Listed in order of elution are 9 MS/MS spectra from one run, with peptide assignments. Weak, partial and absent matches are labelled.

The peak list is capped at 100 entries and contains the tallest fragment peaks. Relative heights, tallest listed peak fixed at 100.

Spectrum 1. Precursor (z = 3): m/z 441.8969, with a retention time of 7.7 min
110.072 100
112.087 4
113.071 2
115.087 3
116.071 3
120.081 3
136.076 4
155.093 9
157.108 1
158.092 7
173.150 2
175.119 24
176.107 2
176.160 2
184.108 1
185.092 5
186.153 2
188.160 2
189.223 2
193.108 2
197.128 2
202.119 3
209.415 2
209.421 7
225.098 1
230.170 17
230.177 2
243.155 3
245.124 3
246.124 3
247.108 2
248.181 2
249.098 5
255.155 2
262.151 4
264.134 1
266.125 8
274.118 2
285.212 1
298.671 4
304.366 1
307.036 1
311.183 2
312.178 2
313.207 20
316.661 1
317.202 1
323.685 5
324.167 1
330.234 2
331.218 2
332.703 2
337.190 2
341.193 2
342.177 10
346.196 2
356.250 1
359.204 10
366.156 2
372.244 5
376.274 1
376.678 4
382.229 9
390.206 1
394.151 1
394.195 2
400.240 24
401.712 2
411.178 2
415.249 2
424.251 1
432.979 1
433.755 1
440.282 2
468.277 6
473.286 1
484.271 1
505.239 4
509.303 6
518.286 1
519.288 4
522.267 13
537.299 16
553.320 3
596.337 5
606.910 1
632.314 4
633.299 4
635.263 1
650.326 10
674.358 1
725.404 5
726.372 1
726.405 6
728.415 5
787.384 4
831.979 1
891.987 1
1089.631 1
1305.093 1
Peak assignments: 175.119: y1 +R, 262.151: y2 +S, 359.204: y3 +P, 522.267: y4 +Y, 650.326: y5 +Q, 787.384: y6 +H, 394.195: y6++, 331.218: b1 +(tmt)-T, 400.240: b2 +S(-h2o), 537.299: b3 +H, 674.358: b4 +H, 401.712: b5++ +Q, 157.108: y1-H2O, 158.092: y1-NH3, 245.124: y2-NH3, 341.193: y3-H2O, 342.177: y3-NH3, 505.239: y4-NH3, 632.314: y5-H2O, 633.299: y5-NH3, 316.661: y5-H2O++, 382.229: b2-H2O, 519.288: b3-H2O, 372.244: a2, 509.303: a3, 185.092: int. PS, 266.125: int. HQ, 110.072: Imm-H, 112.087: Imm-R-NH3, 136.076: Imm-Y, 230.170: intact tag
What it could be:
1) (tmt)-TS(-h2o)HHQYPSR (confidence 80%)
2) (tmt)-T(-h2o)SHHQYPSR (confidence 10%)
Too few site-determining ions to place the modification firmly.
Protein: Androgen-induced gene 1 protein (AIG1, Q9NVV5)

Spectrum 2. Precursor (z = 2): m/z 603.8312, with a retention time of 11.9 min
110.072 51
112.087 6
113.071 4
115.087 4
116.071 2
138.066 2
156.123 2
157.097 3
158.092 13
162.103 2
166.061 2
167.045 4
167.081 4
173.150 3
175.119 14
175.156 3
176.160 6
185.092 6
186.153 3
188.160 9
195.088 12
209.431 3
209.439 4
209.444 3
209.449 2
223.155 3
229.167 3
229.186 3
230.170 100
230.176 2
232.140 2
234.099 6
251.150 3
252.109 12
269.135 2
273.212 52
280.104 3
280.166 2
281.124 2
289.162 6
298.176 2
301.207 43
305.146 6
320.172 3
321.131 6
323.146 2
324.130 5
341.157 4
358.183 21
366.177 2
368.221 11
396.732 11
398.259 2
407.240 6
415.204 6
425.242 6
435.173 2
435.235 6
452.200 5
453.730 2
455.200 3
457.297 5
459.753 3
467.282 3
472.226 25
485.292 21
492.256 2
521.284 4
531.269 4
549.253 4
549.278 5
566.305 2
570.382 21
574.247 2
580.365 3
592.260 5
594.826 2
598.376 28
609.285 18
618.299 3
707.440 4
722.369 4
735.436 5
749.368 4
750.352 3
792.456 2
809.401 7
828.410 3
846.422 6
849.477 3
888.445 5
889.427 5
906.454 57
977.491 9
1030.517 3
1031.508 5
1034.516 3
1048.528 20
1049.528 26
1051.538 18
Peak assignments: 175.119: y1 +R, 232.140: y2 +G, 289.162: y3 +G, 358.183: y4 +S(-h2o), 415.204: y5 +G, 472.226: y6 +G, 609.285: y7 +H, 305.146: y7++, 722.369: y8 +I, 809.401: y9 +S, 906.454: y10 +P, 453.730: y10++, 301.207: b1 +(tmt)-A, 398.259: b2 +P, 485.292: b3 +S, 598.376: b4 +I, 735.436: b5 +H, 368.221: b5++, 792.456: b6 +G, 396.732: b6++, 849.477: b7 +G, 425.242: b7++, 459.753: b8++ +S(-h2o), 158.092: y1-NH3, 341.157: y4-NH3, 455.200: y6-NH3, 592.260: y7-NH3, 888.445: y10-H2O, 889.427: y10-NH3, 467.282: b3-H2O, 580.365: b4-H2O, 273.212: a1, 457.297: a3, 570.382: a4, 707.440: a5, 594.826: prec-H2O++, 157.097: int. PS-CO, 167.081: int. PS-H2O, 185.092: int. PS, 195.088: int. HG, 223.155: int. IH-CO, 251.150: int. IH, 252.109: int. HGG, 280.166: int. PSI-H2O, 298.176: int. PSI, 321.131: int. HGGS(-h2o), 435.235: int. PSIH, 492.256: int. PSIHG, 549.278: int. PSIHGG, 110.072: Imm-H, 112.087: Imm-R-NH3, 230.170: intact tag
What it could be:
1) (tmt)-APSIHGGS(-h2o)GGR (confidence 90%)
Formula: C48[13C]4H84N17[15N]O15
Protein: Keratin, type I cytoskeletal 19 (KRT19, P08727)

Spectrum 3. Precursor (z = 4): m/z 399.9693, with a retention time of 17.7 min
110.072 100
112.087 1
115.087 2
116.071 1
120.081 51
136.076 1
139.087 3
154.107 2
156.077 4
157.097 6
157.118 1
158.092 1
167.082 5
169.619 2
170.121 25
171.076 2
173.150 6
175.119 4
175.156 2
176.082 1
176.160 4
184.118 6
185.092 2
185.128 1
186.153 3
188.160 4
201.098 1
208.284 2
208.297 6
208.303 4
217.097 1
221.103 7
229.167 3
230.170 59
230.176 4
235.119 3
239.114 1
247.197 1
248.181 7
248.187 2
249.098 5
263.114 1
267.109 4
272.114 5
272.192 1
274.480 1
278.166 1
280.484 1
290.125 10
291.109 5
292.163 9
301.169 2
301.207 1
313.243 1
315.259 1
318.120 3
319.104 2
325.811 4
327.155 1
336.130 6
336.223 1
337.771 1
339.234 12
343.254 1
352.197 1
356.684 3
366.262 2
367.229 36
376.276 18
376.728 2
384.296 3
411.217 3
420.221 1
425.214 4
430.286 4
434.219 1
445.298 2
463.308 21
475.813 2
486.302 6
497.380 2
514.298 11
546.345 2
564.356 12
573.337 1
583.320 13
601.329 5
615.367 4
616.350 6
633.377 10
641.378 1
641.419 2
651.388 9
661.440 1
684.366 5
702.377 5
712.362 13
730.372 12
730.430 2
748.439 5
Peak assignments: none
What it could be: no peptide assigned

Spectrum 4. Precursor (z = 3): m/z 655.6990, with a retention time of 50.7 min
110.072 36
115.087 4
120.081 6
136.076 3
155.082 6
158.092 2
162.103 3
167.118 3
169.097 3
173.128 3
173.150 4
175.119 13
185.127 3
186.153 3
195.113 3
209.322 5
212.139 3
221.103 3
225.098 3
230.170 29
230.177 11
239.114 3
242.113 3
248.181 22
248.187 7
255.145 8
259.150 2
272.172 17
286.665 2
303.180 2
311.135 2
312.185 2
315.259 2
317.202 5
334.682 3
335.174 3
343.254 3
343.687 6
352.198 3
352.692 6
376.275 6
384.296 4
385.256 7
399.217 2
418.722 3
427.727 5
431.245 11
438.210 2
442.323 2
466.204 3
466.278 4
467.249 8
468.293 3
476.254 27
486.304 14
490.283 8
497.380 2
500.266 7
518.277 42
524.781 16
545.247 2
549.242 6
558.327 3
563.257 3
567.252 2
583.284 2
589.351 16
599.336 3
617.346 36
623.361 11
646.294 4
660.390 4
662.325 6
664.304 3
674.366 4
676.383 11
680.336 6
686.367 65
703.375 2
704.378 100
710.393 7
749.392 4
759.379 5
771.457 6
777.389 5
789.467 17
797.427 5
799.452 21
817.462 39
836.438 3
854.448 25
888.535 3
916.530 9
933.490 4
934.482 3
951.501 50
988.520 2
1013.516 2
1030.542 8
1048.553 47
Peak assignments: 175.119: y1 +R, 272.172: y2 +P, 385.256: y3 +L, 486.304: y4 +T, 623.361: y5 +H, 312.185: y5++, 710.393: y6 +S, 797.427: y7 +S, 399.217: y7++, 854.448: y8 +G, 427.727: y8++, 951.501: y9 +P, 476.254: y9++, 1048.553: y10 +P, 524.781: y10++, 317.202: b1 +(tmt)-S, 431.245: b2 +N, 518.277: b3 +S, 617.346: b4 +V, 704.378: b5 +S, 817.462: b6 +L, 916.530: b7 +V, 158.092: y1-NH3, 255.145: y2-NH3, 468.293: y4-H2O, 303.180: y5-H2O++, 836.438: y8-H2O, 418.722: y8-H2O++, 933.490: y9-H2O, 934.482: y9-NH3, 467.249: y9-H2O++, 1030.542: y10-H2O, 500.266: b3-H2O, 599.336: b4-H2O, 686.367: b5-H2O, 799.452: b6-H2O, 490.283: a3, 589.351: a4, 676.383: a5, 789.467: a6, 888.535: a7, 155.082: int. PG, 167.118: int. PP-CO, 195.113: int. PP, 221.103: int. HT-H2O, 225.098: int. SH, 239.114: int. HT, 242.113: int. PGS, 352.198: int. HTL, 466.204: int. PGSSH, 563.257: int. PPGSSH, 567.252: int. PGSSHT, 110.072: Imm-H, 230.170: intact tag
What it could be:
1) (tmt)-SNSVSLVPPGSSHTLPR selected as M+1 (confidence 99%)
Formula: C82[13C]4H143N24[15N]O27
Protein: Rapamycin-insensitive companion of mTOR (RICTOR, Q6R327)

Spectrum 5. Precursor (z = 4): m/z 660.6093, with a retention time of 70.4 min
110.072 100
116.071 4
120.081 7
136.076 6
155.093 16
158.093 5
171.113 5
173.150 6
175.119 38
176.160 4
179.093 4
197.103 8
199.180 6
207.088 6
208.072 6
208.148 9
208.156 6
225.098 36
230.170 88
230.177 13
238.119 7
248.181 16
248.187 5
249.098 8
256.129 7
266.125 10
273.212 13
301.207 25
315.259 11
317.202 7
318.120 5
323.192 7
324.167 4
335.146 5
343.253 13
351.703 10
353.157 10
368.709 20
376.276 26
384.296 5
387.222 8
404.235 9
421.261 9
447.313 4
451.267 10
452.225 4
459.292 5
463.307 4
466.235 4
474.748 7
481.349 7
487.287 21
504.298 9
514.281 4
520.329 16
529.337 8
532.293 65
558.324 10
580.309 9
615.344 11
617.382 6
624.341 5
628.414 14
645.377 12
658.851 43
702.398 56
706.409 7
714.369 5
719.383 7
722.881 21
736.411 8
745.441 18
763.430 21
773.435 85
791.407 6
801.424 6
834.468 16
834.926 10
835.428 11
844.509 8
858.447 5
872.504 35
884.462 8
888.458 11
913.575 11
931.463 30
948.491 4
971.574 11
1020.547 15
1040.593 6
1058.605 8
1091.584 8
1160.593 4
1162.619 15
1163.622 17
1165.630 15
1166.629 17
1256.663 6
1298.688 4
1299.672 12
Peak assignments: 175.119: y1 +R, 451.267: y3 +YL, 580.309: y4 +E, 736.411: y5 +R, 368.709: y5++, 948.491: y7 +PD, 474.748: y7++, 624.341: y10++ +SVI, 658.851: y11++ +S(-h2o), 722.881: y12++ +Q, 791.407: y13++ +H, 834.926: y14++ +S, 884.462: y15++ +V, 317.202: b1 +(tmt)-S, 404.235: b2 +S, 532.293: b3 +Q, 645.377: b4 +I, 702.398: b5 +G, 773.435: b6 +A, 872.504: b7 +V, 971.574: b8 +V, 1058.605: b9 +S, 158.093: y1-NH3, 719.383: y5-NH3, 931.463: y7-NH3, 466.235: y7-NH3++, 1298.688: y11-H2O, 1299.672: y11-NH3, 714.369: y12-NH3++, 514.281: b3-H2O, 1040.593: b9-H2O, 504.298: a3, 617.382: a4, 745.441: a6, 844.509: a7, 171.113: int. IG, 197.103: int. SH-CO, 207.088: int. SH-H2O, 225.098: int. SH, 238.119: int. S(-h2o)SV-H2O, 256.129: int. S(-h2o)SV, 266.125: int. HQ, 324.167: int. VSH, 335.146: int. HQS(-h2o), 353.157: int. SHQ, 452.225: int. VSHQ, 110.072: Imm-H, 136.076: Imm-Y, 230.170: intact tag, 835.428: y14++ isotope
What it could be:
1) (tmt)-SSQIGAVVSHQS(-h2o)SVIPDREYLR (confidence 70%)
2) (tmt)-SSQIGAVVSHQSS(-h2o)VIPDREYLR (confidence 20%)
Too few site-determining ions to place the modification firmly.
Protein: Pyridoxine-5'-phosphate oxidase (PNPO, Q9NVS9)

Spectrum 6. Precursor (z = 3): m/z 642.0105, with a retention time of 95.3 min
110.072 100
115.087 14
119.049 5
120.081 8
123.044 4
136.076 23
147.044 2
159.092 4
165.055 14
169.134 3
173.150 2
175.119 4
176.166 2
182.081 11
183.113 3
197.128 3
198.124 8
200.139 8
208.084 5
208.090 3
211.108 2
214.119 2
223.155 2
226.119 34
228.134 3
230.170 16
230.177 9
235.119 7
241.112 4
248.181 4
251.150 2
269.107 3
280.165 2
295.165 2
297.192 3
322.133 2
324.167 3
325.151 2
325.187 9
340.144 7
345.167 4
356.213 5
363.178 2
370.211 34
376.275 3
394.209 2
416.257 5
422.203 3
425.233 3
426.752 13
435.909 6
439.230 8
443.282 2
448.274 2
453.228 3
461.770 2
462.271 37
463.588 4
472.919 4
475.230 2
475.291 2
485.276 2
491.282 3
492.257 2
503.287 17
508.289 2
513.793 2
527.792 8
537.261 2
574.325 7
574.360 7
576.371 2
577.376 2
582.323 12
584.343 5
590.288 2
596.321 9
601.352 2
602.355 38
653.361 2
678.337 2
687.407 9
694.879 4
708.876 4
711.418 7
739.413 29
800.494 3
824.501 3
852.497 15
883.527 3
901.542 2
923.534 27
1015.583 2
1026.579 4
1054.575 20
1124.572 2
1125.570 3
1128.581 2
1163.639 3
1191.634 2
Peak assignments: 182.081: y1 +Y, 295.165: y2 +I, 503.287: b2 +(tmt)-WS, 602.355: b3 +V, 739.413: b4 +H, 370.211: b4++, 852.497: b5 +I, 426.752: b5++, 923.534: b6 +A, 462.271: b6++, 1054.575: b7 +M, 527.792: b7++, 1191.634: b8 +H, 596.321: b8++, 708.876: b10++ +PQ, 485.276: b2-H2O, 584.343: b3-H2O, 475.291: a2, 574.360: a3, 711.418: a4, 824.501: a5, 1026.579: a7, 1163.639: a8, 198.124: int. PQ-CO, 200.139: int. QV-CO, 214.119: int. VN, 223.155: int. HI-CO, 226.119: int. PQ, 228.134: int. QV, 235.119: int. HP, 241.112: int. MH-CO, 251.150: int. HI, 269.107: int. MH, 324.167: int. SVH, 325.187: int. PQV, 340.144: int. AMH, 363.178: int. HPQ, 439.230: int. PQVN, 453.228: int. HIAM, 110.072: Imm-H, 136.076: Imm-Y, 159.092: Imm-W, 230.170: intact tag
What it could be:
1) (tmt)-WSVHIAMHPQVNIY (confidence 99%)
Formula: C87[13C]4H135N22[15N]O21S
Protein: Fascin (FSCN1, Q16658)

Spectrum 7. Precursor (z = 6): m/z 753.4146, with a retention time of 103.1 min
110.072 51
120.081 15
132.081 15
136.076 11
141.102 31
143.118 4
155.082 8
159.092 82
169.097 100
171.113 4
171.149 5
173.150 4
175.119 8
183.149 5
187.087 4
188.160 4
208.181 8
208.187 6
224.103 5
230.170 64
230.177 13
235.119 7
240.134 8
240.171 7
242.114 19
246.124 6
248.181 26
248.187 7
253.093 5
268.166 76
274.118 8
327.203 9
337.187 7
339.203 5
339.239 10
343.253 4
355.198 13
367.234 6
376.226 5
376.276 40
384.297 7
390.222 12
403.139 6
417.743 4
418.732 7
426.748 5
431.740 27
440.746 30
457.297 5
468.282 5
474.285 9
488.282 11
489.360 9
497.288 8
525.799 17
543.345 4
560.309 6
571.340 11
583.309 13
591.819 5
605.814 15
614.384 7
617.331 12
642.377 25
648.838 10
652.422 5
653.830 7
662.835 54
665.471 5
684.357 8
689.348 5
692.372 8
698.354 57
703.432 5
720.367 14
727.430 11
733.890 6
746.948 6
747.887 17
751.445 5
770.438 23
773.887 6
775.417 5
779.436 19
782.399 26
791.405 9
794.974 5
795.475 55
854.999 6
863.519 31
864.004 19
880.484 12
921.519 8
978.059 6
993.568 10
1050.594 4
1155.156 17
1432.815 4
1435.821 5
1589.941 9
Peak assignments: 376.276: y1 +K(tmt), 489.360: y2 +I, 652.422: y3 +Y, 863.519: y5 +PN, 703.432: y8++ +GQK(tmt), 746.948: y9++ +S, 1589.941: y10 +P, 795.475: y10++, 864.004: y11++ +H, 921.519: y12++ +D, 978.059: y13++ +I, 1155.156: y17++, 770.438: y17+++, 343.253: b1 +(tmt)-I, 457.297: b2 +N, 571.340: b3 +N, 642.377: b4 +A, 779.436: b5 +H, 390.222: b5++, 880.484: b6 +T, 440.746: b6++, 993.568: b7 +I, 497.288: b7++, 1050.594: b8 +G, 525.799: b8++, 605.814: b9++ +C(cam), 662.835: b10++ +N, 698.354: b11++ +A, 747.887: b12++ +V, 791.405: b13++ +S, 854.999: y11-H2O++, 431.740: b6-H2O++, 488.282: b7-H2O++, 653.830: b10-H2O++, 689.348: b11-H2O++, 782.399: b13-H2O++, 543.345: a3, 614.384: a4, 751.445: a5, 141.102: int. AP-CO, 143.118: int. IG-CO, 155.082: int. PG, 169.097: int. AP, 171.113: int. IG, 224.103: int. PGS-H2O, 235.119: int. HP, 240.134: int. APA, 242.114: int. PGS, 246.124: int. SW-CO, 253.093: int. DH, 268.166: int. PAV, 274.118: int. SW, 339.203: int. APAV, 355.198: int. PGSL, 367.234: int. PAVV, 403.139: int. GC(cam)NA, 468.282: int. PGSLI, 583.309: int. PGSLID, 727.430: int. PSGQK(tmt), 110.072: Imm-H, 136.076: Imm-Y, 159.092: Imm-W, 230.170: intact tag
What it could be:
1) (tmt)-INNAHTIGC(cam)NAVSWAPAVVPGSLIDHPSGQK(tmt)PNYIK(tmt) selected as M+2 (confidence 99%)
Formula: C194[13C]12H325N52[15N]3O56S
Protein: Protein SEC13 homolog (SEC13, P55735)

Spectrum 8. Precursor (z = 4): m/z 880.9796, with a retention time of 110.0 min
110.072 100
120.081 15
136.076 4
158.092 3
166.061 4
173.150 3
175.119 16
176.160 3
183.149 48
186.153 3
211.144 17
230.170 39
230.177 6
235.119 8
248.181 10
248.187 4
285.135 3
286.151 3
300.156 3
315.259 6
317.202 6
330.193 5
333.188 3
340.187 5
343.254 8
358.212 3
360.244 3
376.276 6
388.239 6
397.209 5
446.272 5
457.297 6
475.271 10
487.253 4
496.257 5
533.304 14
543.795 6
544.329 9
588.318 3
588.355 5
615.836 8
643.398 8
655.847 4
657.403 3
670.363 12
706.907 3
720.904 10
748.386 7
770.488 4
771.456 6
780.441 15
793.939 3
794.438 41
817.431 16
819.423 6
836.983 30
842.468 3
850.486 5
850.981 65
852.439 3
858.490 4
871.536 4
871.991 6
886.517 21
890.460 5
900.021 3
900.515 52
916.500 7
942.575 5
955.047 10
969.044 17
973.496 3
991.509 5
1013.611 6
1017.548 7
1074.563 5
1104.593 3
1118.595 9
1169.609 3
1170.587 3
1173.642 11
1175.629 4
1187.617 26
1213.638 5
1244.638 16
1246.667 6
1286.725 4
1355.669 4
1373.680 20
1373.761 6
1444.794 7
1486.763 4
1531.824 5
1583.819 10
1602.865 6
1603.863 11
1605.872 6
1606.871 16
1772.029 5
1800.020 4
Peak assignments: none
What it could be: unidentified

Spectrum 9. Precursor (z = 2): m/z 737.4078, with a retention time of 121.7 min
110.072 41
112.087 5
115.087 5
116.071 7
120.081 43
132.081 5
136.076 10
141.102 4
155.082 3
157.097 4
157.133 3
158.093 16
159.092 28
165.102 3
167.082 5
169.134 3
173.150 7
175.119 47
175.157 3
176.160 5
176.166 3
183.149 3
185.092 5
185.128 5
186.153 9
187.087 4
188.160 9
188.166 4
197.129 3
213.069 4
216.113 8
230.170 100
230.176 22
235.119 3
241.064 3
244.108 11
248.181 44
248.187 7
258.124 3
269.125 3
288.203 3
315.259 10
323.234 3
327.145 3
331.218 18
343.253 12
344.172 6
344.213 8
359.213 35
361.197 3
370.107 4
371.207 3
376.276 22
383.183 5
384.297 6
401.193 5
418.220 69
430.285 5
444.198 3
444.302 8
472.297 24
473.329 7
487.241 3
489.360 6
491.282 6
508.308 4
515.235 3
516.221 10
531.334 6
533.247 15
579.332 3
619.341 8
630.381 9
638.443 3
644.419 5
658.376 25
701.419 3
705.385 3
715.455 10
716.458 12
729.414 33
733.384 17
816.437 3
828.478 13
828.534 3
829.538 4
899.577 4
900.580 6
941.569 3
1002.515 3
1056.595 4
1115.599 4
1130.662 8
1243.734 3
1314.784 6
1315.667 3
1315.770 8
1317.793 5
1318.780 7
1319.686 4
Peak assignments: 175.119: y1 +R, 361.197: y2 +W, 418.220: y3 +G, 533.247: y4 +N(deam), 816.437: y7 +AVL, 1002.515: y8 +W, 1115.599: y9 +L, 359.213: b1 +(tmt)-E, 472.297: b2 +L, 658.376: b3 +W, 729.414: b4 +A, 828.478: b5 +V, 941.569: b6 +L, 1056.595: b7 +N(deam), 158.093: y1-NH3, 344.172: y2-NH3, 401.193: y3-NH3, 515.235: y4-H2O, 516.221: y4-NH3, 331.218: a1, 444.302: a2, 630.381: a3, 701.419: a4, 371.207: int. LWA, 112.087: Imm-R-NH3, 159.092: Imm-W, 230.170: intact tag
What it could be:
1) (tmt)-ELWAVLN(deam)GWR (confidence 99%)
Formula: C67[13C]4H105N16[15N]O17
Protein: Sorcin (SRI, P30626)

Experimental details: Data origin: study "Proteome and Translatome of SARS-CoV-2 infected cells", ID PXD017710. Organism: Homo sapiens. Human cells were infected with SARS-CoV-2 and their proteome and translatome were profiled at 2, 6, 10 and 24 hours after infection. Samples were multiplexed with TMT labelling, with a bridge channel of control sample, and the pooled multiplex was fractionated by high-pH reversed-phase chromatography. Sample details: run type: fraction series; material: cells; fraction: 8. Protein cleavage by trypsin. Spectra were acquired by HCD fragmentation; the instrument was Q Exactive HF.